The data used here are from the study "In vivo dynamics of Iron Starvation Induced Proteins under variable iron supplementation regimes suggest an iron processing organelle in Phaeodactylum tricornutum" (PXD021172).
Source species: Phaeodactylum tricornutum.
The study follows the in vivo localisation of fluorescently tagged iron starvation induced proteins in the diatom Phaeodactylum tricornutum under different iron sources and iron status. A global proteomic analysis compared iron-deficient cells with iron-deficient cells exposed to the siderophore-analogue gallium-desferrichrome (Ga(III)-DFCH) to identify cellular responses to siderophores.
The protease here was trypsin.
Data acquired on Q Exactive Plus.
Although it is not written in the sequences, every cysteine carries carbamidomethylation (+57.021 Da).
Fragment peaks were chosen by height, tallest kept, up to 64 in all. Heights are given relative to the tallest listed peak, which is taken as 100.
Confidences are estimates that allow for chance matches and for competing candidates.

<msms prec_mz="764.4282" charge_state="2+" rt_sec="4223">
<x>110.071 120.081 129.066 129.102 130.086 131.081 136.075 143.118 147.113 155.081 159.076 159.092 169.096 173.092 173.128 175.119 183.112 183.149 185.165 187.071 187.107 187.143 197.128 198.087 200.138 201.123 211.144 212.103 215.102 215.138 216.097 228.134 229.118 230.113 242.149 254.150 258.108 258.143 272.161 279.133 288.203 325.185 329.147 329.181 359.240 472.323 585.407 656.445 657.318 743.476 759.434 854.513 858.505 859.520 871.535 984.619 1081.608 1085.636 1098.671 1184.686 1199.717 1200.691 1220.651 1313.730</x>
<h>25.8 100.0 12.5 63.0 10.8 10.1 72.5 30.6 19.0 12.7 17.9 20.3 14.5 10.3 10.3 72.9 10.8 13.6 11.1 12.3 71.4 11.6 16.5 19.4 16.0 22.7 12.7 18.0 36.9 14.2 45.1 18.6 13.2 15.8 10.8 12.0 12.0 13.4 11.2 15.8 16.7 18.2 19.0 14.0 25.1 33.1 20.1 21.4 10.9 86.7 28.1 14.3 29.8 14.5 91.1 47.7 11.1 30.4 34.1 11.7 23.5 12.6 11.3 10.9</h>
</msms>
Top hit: DVNTNLQSAILALR, probability 0.99
PTMs: none; Elemental formula: C65H114N20O22; Theoretical neutral mass: 1526.8417 Da; Precursor error: +0.1 ppm; Intensity explained: 40%; Backbone bonds with an ion: 12 of 13; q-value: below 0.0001; From protein: SEC7 domain-containing protein (Sec7D, B7G1F2); Protein positions: 56-69; Measured neutral mass: 1526.842 Da; Stretches of unproven order: D1-V2
Assigned peaks: 175.119 y1 +R, 288.203 y2 +L, 359.240 y3 +A, 472.323 y4 +L, 585.407 y5 +I, 656.445 y6 +A, 743.476 y7 +S, 871.535 y8 +Q, 984.619 y9 +L, 1098.671 y10 +N, 1199.717 y11 +T, 215.102 b2 +DV, 329.147 b3 +N, 657.318 b6 +TNL, 854.513 y8-NH3, 187.107 a2, 329.181 internal TNL
Another precursor seems to contribute: LGTAVNLVTALEAVR/2 at m/z 763.95, with 272.161 b3, 759.434 y7, 858.505 y8, 1085.636 y10